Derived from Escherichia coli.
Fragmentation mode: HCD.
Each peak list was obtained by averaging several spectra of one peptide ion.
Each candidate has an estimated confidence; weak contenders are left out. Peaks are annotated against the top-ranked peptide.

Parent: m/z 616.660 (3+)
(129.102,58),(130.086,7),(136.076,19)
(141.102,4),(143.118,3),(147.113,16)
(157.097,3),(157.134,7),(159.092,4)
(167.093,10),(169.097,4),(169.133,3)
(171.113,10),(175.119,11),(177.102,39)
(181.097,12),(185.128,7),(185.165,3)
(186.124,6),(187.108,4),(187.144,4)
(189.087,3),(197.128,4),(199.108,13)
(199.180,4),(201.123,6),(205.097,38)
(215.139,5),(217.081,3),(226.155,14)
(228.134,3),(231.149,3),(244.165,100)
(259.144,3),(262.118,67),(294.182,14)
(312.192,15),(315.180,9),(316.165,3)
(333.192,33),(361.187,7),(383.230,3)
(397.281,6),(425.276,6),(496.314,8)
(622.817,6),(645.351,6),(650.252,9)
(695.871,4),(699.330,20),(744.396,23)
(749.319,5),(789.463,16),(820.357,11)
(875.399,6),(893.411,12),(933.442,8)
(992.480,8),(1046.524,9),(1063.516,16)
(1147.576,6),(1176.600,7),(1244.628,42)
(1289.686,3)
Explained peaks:
893.411,y8
992.480,y9
1063.516,y10
1176.600,y11
1289.686,y12
645.351,y12(2+)
695.871,y13(2+)
744.396,y14(2+)
205.097,b2
262.118,b3
361.187,b4
186.124,y2-18
187.108,y2-17
875.399,y8-18
177.102,a2
333.192,a4
294.182,PTL-18 internal
312.192,PTL internal
397.281,LIAV internal
425.276,PTLI internal
496.314,PTLIA internal
What it could be:
- GFGVPTLIAVHPENDPKG, confident, 99%
Chemical formula: C84H130N22O25
Intensity explained: 40%
Cleavages seen: 9 of 17
From protein: Ketol-acid reductoisomerase (NADP(+)) (ilvC, P05793)
Residues whose order the peaks leave open: G1-F2, H11-G18